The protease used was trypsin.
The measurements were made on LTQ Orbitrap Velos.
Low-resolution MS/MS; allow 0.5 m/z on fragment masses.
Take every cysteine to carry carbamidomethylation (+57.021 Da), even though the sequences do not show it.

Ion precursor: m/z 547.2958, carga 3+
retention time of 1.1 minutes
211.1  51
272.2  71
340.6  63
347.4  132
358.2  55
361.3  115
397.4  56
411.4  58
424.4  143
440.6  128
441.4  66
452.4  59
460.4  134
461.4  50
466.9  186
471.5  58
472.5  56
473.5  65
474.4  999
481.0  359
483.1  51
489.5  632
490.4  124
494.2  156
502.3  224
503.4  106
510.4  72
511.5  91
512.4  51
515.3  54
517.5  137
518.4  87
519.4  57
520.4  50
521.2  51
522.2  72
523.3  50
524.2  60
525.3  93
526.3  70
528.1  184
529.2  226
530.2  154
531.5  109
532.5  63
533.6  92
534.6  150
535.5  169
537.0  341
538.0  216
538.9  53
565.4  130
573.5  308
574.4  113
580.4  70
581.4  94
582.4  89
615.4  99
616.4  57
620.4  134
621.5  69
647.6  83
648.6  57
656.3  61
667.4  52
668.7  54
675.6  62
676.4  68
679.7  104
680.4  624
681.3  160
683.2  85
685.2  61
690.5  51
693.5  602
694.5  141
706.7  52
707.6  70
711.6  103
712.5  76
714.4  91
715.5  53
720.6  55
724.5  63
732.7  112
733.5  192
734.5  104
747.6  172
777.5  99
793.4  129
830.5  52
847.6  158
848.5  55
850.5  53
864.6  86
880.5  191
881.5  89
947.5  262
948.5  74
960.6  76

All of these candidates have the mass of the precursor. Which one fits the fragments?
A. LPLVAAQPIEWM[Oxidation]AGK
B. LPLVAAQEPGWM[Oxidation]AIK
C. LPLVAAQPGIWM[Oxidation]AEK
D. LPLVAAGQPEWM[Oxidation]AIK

Answer: C
The b and y ion matches total 10 for A, 10 for B, 17 for C and 9 for D.

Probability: 0.99
Identified fragments:
  494.2 y4
  680.4 y5
  793.4 y6
  850.5 y7
  947.5 y8
  474.4 y8 2+
  565.4 b6
  693.5 b7
  847.6 b9
  424.4 b9 2+
  960.6 b10
  481.0 b10 2+
  647.6 b12 2+
  683.2 b13 2+
  747.6 b14 2+
  347.4 b7 2+ or y3
  573.5 y10 2+ or b11 2+
  681.3 y5 13C
  694.5 b7 13C
  848.5 b9 13C
  948.5 y8 13C